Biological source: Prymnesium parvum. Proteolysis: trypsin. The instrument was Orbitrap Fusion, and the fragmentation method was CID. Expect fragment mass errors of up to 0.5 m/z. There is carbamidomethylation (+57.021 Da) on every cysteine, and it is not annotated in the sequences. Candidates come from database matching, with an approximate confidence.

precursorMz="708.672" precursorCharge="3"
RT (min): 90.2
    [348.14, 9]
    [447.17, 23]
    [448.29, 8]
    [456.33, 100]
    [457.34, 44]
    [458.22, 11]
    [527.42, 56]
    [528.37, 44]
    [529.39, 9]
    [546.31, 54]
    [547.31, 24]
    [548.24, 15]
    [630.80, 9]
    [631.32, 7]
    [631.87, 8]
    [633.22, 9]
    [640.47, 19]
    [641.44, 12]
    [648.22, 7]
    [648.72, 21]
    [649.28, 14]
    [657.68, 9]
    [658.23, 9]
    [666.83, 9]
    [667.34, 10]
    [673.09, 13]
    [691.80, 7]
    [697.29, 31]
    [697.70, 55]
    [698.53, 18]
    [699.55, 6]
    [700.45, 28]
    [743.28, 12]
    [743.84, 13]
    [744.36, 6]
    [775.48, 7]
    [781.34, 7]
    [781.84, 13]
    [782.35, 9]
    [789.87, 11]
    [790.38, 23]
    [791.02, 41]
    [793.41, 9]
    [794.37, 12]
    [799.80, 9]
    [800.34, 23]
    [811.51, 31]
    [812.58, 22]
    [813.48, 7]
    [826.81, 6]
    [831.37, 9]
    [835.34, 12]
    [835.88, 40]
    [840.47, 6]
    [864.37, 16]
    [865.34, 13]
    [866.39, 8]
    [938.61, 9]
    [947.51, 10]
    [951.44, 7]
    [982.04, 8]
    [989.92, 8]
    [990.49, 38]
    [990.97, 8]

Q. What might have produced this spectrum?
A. TMDVVSCASCTTNGLAPLVK
Match confidence: confident, 99%

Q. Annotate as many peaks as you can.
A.
* 456.33 = y4
* 527.42 = y5
* 546.31 = b5
* 811.51 = y8
* 697.29 = y7
* 547.31 = b5 isotope
* 447.17 = b4
* 640.47 = y6
* 864.37 = b8
* 835.34 = b16^2+
* 743.28 = b14^2+
* 789.87 = y15^2+
* 799.80 = b15^2+
* 666.83 = y13^2+
* 348.14 = b3
* 630.80 = y12^2+
* 633.22 = b6
* 793.41 = b7 or y8-H2O
* 448.29 = b4 isotope
* 648.22 = b12-H2O^2+
* 951.44 = b9